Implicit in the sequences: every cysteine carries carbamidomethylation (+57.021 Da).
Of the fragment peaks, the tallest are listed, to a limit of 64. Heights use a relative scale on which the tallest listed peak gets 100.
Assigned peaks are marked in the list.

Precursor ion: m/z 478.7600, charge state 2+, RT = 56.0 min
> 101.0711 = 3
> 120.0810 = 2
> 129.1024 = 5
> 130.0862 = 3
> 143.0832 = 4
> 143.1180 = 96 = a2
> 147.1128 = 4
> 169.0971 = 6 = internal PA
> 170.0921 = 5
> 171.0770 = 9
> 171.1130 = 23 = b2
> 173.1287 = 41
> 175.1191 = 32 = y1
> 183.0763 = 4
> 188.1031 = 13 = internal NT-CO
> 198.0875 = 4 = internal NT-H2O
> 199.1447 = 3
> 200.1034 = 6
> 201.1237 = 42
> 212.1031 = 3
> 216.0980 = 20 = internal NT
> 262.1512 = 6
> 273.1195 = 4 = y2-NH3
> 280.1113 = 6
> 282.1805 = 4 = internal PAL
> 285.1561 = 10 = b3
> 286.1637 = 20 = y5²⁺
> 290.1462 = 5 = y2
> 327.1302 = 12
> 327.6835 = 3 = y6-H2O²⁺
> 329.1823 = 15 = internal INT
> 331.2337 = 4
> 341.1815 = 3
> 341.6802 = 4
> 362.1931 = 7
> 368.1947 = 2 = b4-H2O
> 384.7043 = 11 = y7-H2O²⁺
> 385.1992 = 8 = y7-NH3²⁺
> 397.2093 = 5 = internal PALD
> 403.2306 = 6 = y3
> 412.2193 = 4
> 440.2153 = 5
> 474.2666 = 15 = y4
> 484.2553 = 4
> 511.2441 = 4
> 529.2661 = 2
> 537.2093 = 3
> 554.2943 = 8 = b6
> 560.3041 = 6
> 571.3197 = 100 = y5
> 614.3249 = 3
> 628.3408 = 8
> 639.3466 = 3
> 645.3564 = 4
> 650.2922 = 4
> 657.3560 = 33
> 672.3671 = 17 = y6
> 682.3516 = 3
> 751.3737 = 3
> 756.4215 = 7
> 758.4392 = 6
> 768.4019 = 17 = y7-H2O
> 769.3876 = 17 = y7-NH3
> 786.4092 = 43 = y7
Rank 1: GINTPALDR, 0.99
Formula: C40H69N13O14; Calculated monoisotopic mass: 955.5087 Da; Mass error: -3.4 ppm; Intensity explained: 65%; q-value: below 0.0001; Protein: H(+)-transporting two-sector ATPase (DPMN_076051, A0A9D3YIE1); Location: 126-134; Measured neutral mass: 955.505 Da; Order not fixed by the main ion series: G1-I2

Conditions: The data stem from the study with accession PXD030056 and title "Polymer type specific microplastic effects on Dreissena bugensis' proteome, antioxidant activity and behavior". Taxon: Dreissena rostriformis bugensis. Protein cleavage by trypsin. Instrument = Q Exactive HF-X.